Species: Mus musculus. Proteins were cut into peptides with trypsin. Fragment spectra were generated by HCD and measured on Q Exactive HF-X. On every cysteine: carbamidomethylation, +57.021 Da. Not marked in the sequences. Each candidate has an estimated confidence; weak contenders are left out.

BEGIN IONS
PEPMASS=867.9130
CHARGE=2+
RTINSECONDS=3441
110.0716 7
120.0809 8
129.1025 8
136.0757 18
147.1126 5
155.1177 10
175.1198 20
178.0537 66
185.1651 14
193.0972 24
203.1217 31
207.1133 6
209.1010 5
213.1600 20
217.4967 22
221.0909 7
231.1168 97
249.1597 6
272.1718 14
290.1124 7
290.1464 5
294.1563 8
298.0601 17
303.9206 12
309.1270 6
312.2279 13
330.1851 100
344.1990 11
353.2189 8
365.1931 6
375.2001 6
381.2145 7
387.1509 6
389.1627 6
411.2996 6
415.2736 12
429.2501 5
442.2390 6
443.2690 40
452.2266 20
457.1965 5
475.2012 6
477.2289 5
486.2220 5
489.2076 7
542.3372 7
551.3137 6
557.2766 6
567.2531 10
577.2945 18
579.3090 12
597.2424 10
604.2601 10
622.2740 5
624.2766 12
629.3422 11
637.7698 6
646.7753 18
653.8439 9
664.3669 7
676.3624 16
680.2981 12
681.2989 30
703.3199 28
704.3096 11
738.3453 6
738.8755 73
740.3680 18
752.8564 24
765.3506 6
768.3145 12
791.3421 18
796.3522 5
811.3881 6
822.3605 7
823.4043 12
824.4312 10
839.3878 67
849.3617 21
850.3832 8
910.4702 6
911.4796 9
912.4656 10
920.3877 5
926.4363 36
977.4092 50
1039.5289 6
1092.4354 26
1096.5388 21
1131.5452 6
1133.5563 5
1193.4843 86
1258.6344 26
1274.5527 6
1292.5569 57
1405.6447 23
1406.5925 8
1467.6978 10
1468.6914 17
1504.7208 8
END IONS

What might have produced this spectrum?
VMVIVTDGESHDNYR
Probability correct: 99%

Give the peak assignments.
imm(H) 110.0716
imm(Y) 136.0757
y1 175.1198
int. VI-CO 185.1651
a2 203.1217
int. VI 213.1600
b2 231.1168
int. VIV 312.2279
b3 330.1851
int. MVI 344.1990
a4 415.2736
b4 443.2690
y3 452.2266
y8²⁺ 489.2076
b5 542.3372
y4 567.2531
y10²⁺ 597.2424
y11-H2O²⁺ 637.7698
y11²⁺ 646.7753
y12²⁺ 703.3199
y5 704.3096
y13²⁺ 752.8564
y6 791.3421
y7 920.3877
y8 977.4092
y9 1092.4354
y10 1193.4843
y11-H2O 1274.5527
y11 1292.5569
y12 1405.6447